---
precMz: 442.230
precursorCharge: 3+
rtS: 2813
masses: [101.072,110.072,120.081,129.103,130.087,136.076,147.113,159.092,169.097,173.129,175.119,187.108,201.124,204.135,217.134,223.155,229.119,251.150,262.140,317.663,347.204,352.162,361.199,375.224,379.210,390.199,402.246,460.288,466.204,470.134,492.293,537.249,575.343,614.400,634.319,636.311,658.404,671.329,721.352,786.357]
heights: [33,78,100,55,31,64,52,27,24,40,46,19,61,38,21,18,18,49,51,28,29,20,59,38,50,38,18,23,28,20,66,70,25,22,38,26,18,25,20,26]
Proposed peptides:
* GSIDIDYTLATR [90%]
Modified residues: none | Formula: C57H93N15O21 | Calculated monoisotopic mass: 1323.6670 Da | Backbone bonds with an ion: 4 of 11 | Measured neutral mass: 1323.668 Da | Residues whose order the peaks leave open: S2-T8, A10-T11
Assigned peaks:
- y1, 175.12
- y3, 347.20
- y4, 460.29
- y11²⁺, 634.32
- imm(Y), 136.08
Likely co-fragmented peptide: HLQLLSPFGEGK/3 at m/z 442.58, with y1 147.11, y2 204.14, b2 251.15, b3 379.21, y4 390.20, b4 492.29, y7 721.35

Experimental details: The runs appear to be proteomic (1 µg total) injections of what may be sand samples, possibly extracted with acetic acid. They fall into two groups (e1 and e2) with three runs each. Proteins were cut into peptides with trypsin. Precursor fragmentation: HCD.